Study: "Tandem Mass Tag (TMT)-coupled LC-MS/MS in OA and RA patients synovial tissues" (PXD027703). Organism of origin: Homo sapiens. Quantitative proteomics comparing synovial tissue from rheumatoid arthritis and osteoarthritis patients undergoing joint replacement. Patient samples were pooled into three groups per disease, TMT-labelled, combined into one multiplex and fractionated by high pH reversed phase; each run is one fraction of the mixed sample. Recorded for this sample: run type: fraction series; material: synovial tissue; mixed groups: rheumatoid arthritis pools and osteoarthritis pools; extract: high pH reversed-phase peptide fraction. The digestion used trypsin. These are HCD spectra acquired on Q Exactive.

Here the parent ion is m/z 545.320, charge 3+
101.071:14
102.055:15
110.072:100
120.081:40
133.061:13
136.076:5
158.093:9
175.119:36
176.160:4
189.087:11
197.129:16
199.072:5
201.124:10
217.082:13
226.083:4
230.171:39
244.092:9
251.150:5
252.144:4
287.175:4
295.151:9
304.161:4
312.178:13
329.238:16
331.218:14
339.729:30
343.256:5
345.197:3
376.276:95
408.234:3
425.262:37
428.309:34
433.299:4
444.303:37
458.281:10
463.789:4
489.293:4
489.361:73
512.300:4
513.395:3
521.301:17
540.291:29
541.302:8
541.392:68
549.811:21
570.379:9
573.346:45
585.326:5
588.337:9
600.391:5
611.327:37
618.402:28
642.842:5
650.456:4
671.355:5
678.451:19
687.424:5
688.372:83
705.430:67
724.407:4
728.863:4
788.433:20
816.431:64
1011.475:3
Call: [TMT6plex]-TLEDQLSELK[TMT6plex]
Confidence: tentative, 50%
Competing matches: [TMT6plex]-TLEDQLSEIK[TMT6plex] (tentative, 50%)
Measured neutral mass: 1632.938 Da
Peak assignments under the best match: 101.071 [Imm-Q]; 102.055 [Imm-E]; 230.171 [tag ion]; 331.218 [b1]; 376.276 [y1]; 444.303 [b2]; 489.361 [y2]; 573.346 [b3]; 600.391 [y3-H2O]; 618.402 [y3]; 687.424 [y4-H2O]; 688.372 [b4]; 705.430 [y4]; 788.433 [a5]; 816.431 [b5]